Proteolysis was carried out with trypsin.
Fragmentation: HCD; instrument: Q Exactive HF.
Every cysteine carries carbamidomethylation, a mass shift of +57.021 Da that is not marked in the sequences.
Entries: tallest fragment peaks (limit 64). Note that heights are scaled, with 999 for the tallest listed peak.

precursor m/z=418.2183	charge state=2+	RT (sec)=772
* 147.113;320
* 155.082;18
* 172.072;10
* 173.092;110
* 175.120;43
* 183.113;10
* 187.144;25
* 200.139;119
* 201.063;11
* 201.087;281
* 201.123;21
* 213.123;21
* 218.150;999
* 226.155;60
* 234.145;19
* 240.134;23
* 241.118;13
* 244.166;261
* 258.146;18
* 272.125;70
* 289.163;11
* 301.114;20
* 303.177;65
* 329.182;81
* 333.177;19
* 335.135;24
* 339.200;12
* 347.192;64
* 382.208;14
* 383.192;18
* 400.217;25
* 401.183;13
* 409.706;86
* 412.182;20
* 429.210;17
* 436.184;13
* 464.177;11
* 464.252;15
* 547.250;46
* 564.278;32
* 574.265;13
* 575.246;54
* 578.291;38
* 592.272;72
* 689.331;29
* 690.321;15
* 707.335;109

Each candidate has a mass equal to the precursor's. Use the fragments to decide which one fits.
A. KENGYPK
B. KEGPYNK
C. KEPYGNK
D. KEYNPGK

A - KENGYPK.

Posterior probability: 0.99
Peak labels:
- y1, 147.113
- y2-H2O, 226.155
- b2-H2O, 240.134
- b2-NH3, 241.118
- y2, 244.166
- b2, 258.146
- int ENG, 301.114
- int NGY, 335.135
- precursor-NH3^2+, 409.706
- b4-NH3, 412.182
- b4, 429.210
- int ENGY, 464.177
- y4, 464.252
- a5, 564.278
- b5-H2O, 574.265
- b5-NH3, 575.246
- y5, 578.291
- b5, 592.272
- b6, 689.331
- y6, 707.335